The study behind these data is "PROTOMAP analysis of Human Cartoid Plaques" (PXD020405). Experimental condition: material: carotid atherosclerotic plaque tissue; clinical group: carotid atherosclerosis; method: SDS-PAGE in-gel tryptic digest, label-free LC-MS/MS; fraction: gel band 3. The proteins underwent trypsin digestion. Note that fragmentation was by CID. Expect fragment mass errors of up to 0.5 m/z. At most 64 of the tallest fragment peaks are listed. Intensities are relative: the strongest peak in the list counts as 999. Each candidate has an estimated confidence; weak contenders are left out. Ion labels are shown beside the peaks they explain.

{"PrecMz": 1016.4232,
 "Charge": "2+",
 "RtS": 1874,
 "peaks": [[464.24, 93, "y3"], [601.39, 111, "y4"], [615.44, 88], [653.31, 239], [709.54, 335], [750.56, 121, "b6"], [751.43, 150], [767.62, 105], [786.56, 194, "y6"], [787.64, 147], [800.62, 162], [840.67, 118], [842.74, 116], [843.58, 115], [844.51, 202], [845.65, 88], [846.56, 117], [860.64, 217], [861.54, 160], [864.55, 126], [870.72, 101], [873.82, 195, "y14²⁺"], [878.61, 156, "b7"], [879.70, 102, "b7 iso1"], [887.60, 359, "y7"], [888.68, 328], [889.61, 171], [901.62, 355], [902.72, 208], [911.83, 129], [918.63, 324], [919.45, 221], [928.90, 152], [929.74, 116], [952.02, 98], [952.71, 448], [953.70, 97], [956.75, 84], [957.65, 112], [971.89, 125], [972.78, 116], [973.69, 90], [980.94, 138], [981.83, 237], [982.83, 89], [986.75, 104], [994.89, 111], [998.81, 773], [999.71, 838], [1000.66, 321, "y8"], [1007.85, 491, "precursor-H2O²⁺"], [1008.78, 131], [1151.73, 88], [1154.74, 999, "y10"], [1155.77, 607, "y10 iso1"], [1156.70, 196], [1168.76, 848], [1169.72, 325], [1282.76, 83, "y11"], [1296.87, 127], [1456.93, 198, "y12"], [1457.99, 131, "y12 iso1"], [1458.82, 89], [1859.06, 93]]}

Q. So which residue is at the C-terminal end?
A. Arginine, i.e. R.

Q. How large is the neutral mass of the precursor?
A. Evaluating 2 × (m/z − 1.00728) gives 2030.832 Da.

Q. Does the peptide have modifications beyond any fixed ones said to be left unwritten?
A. Yes. Present: carbamidomethylation on C4, propionamide on C6 and carbamidomethylation on C15.

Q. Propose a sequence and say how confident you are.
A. TGQC[+57.0215]EC[+71.0371]QPGITGQHC[+57.0215]ER - high

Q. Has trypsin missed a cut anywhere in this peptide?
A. Missed cleavages: none.

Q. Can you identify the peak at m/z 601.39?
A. mz=601.39; ion=y4; description=the last 4 residues (HCER), charge 1+